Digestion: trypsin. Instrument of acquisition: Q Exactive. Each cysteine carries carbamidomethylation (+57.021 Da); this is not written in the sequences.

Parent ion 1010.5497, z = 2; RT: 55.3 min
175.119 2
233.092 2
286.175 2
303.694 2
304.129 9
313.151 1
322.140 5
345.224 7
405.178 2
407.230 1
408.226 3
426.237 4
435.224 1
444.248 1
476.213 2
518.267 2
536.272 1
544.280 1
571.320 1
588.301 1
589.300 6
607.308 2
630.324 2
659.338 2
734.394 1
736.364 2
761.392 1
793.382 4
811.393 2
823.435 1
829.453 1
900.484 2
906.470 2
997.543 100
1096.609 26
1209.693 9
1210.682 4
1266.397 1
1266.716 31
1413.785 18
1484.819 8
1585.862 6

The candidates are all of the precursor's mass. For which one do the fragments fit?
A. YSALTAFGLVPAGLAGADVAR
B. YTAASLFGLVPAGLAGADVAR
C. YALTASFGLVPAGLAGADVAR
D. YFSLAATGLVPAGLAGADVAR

YSALTAFGLVPAGLAGADVAR, listed as A.

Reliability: 0.99
Annotated peaks: 175.12: y_1, 345.22: y_3, 829.45: y_9, 900.48: y_10, 997.54: y_11, 1096.61: y_12, 1209.69: y_13, 1266.72: y_14, 1413.79: y_15, 1484.82: y_16, 1585.86: y_17, 322.14: b_3, 435.22: b_4, 536.27: b_5, 607.31: b_6, 811.39: b_8, 734.39: y_16-NH3^2, 233.09: b_2-H2O, 304.13: b_3-H2O, 589.30: b_6-H2O, 736.36: b_7-H2O, 793.38: b_8-H2O, 906.47: b_9-H2O, 407.23: a_4, 286.18: internal-ALT